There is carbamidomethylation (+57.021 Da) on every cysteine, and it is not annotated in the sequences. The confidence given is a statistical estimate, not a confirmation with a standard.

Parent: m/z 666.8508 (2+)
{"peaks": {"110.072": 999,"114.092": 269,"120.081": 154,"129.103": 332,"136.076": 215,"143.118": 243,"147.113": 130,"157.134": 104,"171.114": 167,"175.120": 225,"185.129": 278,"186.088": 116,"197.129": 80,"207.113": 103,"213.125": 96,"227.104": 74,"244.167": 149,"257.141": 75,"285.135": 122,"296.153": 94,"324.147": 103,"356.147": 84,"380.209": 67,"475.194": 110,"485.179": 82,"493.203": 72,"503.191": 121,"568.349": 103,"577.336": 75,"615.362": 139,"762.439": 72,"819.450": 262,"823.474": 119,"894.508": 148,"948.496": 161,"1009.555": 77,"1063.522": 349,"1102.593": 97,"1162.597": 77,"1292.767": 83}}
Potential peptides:
1. GLVDEGFAQQLR: 99%
PTMs: none | Molecular formula: C58H93N17O19 | Theoretical neutral mass: 1331.6834 Da | Error: +2.8 ppm | Share of listed intensity explained: 29% | Cleavages seen: 7 of 11 | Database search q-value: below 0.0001 | Protein: Isoform 3 of Dystonin (DST, Q03001-3) | Observed mass: 1331.687 Da | Residues the ladder does not order: G1-L2, A8-L11
Fragment annotation: 175.120 y1, 615.362 y5, 762.439 y6, 819.450 y7, 948.496 y8, 1063.522 y9, 1162.597 y10, 171.114 b2, 143.118 a2, 120.081 Imm-F

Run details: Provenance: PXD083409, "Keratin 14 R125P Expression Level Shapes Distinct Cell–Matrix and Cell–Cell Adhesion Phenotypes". Sampled organism(s): Homo sapiens. Experimental condition: material: integrin adhesion complexes from keratinocytes; time: 72 h culture; extract: DTBP-crosslinked integrin adhesion complex isolation, in-gel trypsin digestion. The digestion used trypsin. Instrument | Q Exactive HF.